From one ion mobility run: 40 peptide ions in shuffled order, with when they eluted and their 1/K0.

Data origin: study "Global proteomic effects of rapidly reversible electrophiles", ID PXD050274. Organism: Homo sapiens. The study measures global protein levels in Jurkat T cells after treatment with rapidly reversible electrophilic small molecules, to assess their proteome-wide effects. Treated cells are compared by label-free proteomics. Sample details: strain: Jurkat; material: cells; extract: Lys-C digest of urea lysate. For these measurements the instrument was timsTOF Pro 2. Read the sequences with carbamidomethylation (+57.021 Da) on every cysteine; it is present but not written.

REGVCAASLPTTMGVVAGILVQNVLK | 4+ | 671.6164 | 55.3 min | 0.920
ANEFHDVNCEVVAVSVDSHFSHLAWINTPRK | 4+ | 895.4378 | 38.0 min | 1.056
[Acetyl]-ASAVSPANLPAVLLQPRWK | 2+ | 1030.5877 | 47.8 min | 1.173
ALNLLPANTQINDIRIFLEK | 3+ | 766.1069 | 47.3 min | 0.956
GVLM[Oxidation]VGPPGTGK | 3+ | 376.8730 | 23.1 min | 0.712
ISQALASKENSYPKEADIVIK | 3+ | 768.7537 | 27.7 min | 0.963
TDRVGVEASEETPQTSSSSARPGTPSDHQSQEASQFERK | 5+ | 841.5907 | 21.1 min | 1.001
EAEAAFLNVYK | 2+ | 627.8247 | 34.3 min | 0.909
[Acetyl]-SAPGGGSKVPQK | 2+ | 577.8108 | 16.0 min | 0.883
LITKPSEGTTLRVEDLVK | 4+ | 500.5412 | 31.1 min | 0.851
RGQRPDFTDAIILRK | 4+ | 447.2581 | 27.9 min | 0.742
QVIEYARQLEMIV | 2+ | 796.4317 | 43.5 min | 1.007
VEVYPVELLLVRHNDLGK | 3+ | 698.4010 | 41.0 min | 0.963
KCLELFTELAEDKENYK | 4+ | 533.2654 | 34.1 min | 0.775
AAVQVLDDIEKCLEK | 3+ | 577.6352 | 41.4 min | 0.810
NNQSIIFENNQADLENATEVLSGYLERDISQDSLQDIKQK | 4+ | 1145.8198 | 50.3 min | 1.211
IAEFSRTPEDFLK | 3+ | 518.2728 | 33.7 min | 0.735
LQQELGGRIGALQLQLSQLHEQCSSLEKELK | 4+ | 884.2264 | 39.3 min | 1.044
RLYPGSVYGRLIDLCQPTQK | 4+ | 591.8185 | 34.5 min | 0.839
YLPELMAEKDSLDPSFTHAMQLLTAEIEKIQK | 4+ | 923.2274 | 52.7 min | 1.082
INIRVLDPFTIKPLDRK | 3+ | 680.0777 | 37.4 min | 0.909
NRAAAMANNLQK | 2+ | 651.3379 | 17.6 min | 0.901
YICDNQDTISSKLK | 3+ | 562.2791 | 24.5 min | 0.838
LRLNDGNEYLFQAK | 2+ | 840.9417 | 31.8 min | 1.069
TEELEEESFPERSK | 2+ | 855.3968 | 24.0 min | 1.056
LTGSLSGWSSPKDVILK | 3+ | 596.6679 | 34.9 min | 0.845
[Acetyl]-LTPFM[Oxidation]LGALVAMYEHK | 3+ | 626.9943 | 40.8 min | 0.880
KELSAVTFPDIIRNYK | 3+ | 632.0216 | 35.6 min | 0.919
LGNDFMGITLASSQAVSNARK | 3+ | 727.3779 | 37.2 min | 1.001
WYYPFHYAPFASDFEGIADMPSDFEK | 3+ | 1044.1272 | 49.9 min | 1.019
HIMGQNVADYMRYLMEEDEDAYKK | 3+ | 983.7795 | 40.9 min | 1.112
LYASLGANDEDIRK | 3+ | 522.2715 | 25.4 min | 0.788
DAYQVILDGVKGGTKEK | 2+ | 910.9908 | 32.3 min | 1.150
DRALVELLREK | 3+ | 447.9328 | 30.2 min | 0.746
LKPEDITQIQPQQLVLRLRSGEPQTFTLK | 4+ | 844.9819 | 41.8 min | 1.003
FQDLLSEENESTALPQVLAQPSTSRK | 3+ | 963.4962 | 38.6 min | 1.110
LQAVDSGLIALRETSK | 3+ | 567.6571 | 32.9 min | 0.850
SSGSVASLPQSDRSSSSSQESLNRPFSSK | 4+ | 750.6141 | 24.7 min | 0.941
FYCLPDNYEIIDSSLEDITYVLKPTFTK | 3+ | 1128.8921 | 56.6 min | 1.122
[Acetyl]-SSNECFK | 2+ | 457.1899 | 20.2 min | 0.774